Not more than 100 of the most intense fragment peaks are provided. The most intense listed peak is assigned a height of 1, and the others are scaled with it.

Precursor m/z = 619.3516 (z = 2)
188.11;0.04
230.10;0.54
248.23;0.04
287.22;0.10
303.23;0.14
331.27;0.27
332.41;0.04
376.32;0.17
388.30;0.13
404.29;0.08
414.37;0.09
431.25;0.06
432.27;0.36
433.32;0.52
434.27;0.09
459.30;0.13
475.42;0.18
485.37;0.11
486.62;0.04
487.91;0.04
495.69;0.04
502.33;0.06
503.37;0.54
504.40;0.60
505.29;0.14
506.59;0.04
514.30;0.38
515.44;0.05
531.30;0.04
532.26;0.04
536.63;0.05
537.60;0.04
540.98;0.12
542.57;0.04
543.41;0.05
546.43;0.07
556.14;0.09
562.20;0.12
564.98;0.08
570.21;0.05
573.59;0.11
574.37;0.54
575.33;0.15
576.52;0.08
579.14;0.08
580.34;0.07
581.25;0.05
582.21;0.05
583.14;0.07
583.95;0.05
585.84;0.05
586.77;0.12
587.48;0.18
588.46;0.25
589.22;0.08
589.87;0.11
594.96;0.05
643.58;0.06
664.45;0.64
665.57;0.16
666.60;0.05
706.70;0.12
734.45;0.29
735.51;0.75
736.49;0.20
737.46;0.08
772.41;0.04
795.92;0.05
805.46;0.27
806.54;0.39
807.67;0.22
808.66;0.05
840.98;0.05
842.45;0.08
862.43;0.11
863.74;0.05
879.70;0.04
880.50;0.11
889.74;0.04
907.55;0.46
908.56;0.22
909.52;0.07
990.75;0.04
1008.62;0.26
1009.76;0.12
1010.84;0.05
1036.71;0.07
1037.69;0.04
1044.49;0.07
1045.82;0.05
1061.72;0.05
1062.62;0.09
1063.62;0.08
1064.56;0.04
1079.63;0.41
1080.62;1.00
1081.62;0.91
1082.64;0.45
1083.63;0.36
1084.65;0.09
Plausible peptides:
1. [+229.1629]-TTAAC[+57.0215]AGK[+229.1629]	almost certain
Modified residues: a TMT 6/10/11-plex tag on the N-terminus, carbamidomethylation on C5 and a TMT 6/10/11-plex tag on K8
Theoretical neutral mass: 1236.6902 Da
Mass error: -1.3 ppm
Backbone bonds with an ion: 7 of 7
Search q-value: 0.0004
Neutral mass: 1236.689 Da
Ion assignments:
303.23,a1
331.27,b1
376.32,y1
404.29,a2
414.37,b2-H2O
432.27,b2
433.32,y2
434.27,y2 iso1
475.42,a3
485.37,b3-H2O
503.37,b3
504.40,y3
505.29,y3 iso1
546.43,a4
574.37,b4
575.33,b4 iso1
664.45,y4
665.57,y4 iso1
734.45,b5
735.51,y5
736.49,y5 iso1
805.46,b6
806.54,y6
807.67,y6 iso1
862.43,b7
907.55,y7
908.56,y7 iso1

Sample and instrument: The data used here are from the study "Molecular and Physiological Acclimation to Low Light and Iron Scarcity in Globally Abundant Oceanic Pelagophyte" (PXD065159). The biological source of the sample is Pelagomonas calceolata. Experimental condition: strain: CCMP1756; material: cells; medium: Aquil synthetic seawater; mixed conditions: iron replete, deplete and resupply at high and low light, day and night, plus pooled reference; fraction: 9. Protein digestion was performed with trypsin. Instrument: LTQ Orbitrap Velos; fragmentation: CID. Fragment masses are of low resolution, good to about 0.5 m/z.